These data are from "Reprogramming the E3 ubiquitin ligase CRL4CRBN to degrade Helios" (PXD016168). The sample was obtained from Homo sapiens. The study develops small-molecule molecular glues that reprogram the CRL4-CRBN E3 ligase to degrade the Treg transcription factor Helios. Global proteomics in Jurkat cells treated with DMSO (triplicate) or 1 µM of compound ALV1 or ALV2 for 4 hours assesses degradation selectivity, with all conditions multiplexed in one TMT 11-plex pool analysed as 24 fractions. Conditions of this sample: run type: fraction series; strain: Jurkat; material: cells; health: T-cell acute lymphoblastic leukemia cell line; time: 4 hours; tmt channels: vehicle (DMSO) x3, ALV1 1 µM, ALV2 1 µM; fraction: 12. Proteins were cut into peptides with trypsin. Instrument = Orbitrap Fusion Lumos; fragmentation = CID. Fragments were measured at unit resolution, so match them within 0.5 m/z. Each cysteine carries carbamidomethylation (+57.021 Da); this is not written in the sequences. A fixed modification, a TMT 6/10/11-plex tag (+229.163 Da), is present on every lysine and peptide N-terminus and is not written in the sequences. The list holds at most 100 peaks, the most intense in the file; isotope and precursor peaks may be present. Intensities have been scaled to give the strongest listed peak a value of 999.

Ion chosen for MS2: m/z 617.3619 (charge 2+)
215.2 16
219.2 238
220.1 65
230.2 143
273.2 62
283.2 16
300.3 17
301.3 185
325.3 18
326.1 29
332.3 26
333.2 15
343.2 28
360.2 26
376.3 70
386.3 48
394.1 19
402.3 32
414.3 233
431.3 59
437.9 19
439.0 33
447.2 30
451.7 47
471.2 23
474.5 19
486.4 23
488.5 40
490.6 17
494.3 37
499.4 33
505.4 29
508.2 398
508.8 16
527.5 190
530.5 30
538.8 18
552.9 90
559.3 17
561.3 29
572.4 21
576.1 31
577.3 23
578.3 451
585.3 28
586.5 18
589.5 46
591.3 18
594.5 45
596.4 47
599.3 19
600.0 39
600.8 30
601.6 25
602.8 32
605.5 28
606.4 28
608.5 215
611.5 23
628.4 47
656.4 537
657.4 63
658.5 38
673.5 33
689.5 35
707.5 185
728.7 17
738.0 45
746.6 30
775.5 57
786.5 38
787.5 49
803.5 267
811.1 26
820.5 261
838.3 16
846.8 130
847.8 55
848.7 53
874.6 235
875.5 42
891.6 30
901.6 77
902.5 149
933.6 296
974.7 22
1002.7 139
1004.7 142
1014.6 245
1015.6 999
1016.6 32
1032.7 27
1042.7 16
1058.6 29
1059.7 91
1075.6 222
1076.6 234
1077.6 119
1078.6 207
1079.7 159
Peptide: ALLEFAQGR (confident)
Elemental formula: C53[13C]4H93N14[15N]O15
Precursor mass error: +1.0 ppm
Matched intensity: 41%
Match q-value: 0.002
Order not fixed by the main ion series: none
Identified fragments: b4 (656.4); y5 (578.3); y8 (933.6); b5 (803.5); y7 (820.5); b6 (874.6); b2 (414.3); p-H2O 2+ (608.5); b3 (527.5); b1 (301.3); y6 (707.5); b7 (1002.7); b8 (1059.7); b4 isotope (657.4); a1 (273.2); y4 (431.3); a2 (386.3); a4 (628.4); b6 isotope (875.5); a3 (499.4); y5-NH3 (561.3); y3 (360.2); a7 (974.7)